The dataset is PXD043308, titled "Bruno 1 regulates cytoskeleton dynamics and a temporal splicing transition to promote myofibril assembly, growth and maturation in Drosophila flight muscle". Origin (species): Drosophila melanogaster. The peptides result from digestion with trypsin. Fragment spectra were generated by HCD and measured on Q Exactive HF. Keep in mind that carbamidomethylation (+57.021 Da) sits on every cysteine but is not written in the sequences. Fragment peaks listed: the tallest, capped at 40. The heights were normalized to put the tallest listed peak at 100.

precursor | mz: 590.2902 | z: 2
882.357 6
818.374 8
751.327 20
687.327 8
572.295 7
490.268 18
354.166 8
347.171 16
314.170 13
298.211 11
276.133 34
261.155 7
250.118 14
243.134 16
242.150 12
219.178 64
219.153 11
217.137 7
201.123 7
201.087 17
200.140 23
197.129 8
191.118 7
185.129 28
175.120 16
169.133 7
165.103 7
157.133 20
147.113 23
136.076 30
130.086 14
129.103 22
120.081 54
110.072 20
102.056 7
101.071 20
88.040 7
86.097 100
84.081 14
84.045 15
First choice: LALMLNDM[Oxidation]DK (0.85)
PTMs: oxidation on M8
Precursor mass error: -1.4 ppm
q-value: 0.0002
Protein: 26S proteasome non-ATPase regulatory subunit 2 (Rpn1, Q9VW54)
Position in protein: 264-273
Organism: Drosophila melanogaster
Precursor neutral mass: 1178.566 Da
Fragment ions: {"147.11": "y1", "751.33": "y6", "882.36": "y7", "185.13": "b2", "298.21": "b3", "129.10": "y1-H2O", "130.09": "y1-NH3", "687.33": "y6-CH4SO", "818.37": "y7-CH4SO", "157.13": "a2", "84.08": "Imm-K-NH3", "86.10": "Imm-L/I", "88.04": "Imm-D"}